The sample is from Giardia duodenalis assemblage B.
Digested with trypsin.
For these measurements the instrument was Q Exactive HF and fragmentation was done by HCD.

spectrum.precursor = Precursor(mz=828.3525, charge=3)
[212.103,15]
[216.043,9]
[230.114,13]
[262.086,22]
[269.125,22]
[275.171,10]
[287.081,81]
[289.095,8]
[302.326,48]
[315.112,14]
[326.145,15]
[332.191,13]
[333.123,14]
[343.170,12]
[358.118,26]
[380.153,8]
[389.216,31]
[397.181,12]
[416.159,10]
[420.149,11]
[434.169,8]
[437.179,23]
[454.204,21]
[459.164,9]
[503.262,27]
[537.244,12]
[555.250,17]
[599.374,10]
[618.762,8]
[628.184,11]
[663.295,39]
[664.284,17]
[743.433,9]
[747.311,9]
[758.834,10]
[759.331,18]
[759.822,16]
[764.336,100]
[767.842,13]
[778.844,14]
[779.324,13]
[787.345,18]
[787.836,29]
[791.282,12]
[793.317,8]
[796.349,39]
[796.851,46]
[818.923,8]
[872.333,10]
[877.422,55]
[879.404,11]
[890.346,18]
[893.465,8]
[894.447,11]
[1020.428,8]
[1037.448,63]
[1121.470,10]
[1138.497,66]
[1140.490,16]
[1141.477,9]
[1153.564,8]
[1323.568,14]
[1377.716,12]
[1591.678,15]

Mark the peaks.
int(PN) (212.103), int(QT) (230.114), int(TC(cam)) (262.086), int(GPN) (269.125), y(2) (275.171), b(3) (289.095), int(C(cam)AT-H2O) (315.112), int(GPNG) (326.145), y(3) (332.191), int(C(cam)AT) (333.123), y(4) (389.216), int(PNGQ) (397.181), int(ATC(cam)T) (434.169), y(5) (503.262), y(6) (663.295), y(7)-NH3 (747.311), y(14)-H2O++ (758.834), y(14)-NH3++ (759.331), y(7) (764.336), y(14)++ (767.842), y(15)-H2O++ (787.345), y(15)-NH3++ (787.836), y(15)++ (796.349), y(15)++ iso1 (796.851), y(8) (877.422), y(9)-NH3 (1020.428), y(9) (1037.448), y(10)-NH3 (1121.470), y(10) (1138.497), y(12) (1323.568), y(15) (1591.678)

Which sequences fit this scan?
AGC(cam)ATC(cam)TAVGPNGQTC(cam)LTC(cam)NGGQK (0.99)

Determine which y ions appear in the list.
y2, y3, y4, y5, y6, y7, y8, y9, y10, y12, y14 and y15.

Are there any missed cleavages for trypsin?
It has none.